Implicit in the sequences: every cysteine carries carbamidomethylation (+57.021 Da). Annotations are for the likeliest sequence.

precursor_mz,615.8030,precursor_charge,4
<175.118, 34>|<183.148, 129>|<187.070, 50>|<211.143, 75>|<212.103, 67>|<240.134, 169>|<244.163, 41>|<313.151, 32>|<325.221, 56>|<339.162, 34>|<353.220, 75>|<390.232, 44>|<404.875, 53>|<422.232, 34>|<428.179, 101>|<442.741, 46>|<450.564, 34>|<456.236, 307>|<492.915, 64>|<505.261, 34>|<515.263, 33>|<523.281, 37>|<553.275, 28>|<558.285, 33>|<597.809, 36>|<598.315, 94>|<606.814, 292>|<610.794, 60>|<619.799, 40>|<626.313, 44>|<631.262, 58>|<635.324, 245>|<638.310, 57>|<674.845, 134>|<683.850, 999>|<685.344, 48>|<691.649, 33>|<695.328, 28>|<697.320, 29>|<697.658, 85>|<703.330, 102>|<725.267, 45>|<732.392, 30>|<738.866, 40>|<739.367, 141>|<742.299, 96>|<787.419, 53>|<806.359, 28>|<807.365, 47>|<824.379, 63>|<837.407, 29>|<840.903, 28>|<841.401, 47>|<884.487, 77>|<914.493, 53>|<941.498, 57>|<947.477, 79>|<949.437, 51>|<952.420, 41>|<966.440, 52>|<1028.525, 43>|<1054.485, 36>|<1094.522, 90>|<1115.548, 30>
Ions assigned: y3 at 390.232 | y4 at 505.261 | y7 at 787.419 | y8 at 884.487 | y8^2 at 442.741 | y9 at 941.498 | y10 at 1028.525 | y11 at 1115.548 | y11^2 at 558.285 | y12^2 at 606.814 | y12^3 at 404.875 | y13^2 at 635.324 | y14^2 at 683.850 | y14^3 at 456.236 | y17^2 at 840.903 | y21^2 at 1054.485 | y21^3 at 703.330 | b3 at 240.134 | b4 at 353.220 | b9 at 837.407 | b10 at 966.440 | b11 at 1094.522 | y12-18^2 at 597.809 | y13-18^2 at 626.313 | y14-18^2 at 674.845 | y15-18^2 at 738.866 | y15-17^2 at 739.367 | b10-17 at 949.437 | a4 at 325.221 | internal PL-28 at 183.148 | internal GE at 187.070 | internal PL at 211.143 | internal PN at 212.103 | internal PNT at 313.151 | internal PGPS at 339.162 | internal PNTD at 428.179 | internal PLPNT at 523.281 | internal PLPNTD at 638.310 | y17^2 M+1 at 841.401
Call: AAPLPNTDGEQPGPSSGPPGKDKDK 99%
Modified residues: none | Molecular formula: C104H166N30O39 | Share of listed intensity explained: 77% | Cleavages seen: 15 of 24 | Protein match: Nitric oxide synthase-interacting protein (Nosip, G3ILN4) | Protein's organism: Cricetulus griseus | Neutral mass: 2459.183 Da | Order not fixed by the main ion series: A1-P3, P5-D8, P19-K21, K23-K25

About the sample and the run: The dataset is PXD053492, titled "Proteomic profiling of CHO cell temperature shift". Sample species: Cricetulus griseus. The sample: strain: CHO-K1 (monoclonal antibody producing); material: cells; medium: SFM-II; treatment: 37 °C (no shift). For digestion, trypsin was used. Tandem mass spectra were obtained on Orbitrap Eclipse by means of HCD fragmentation.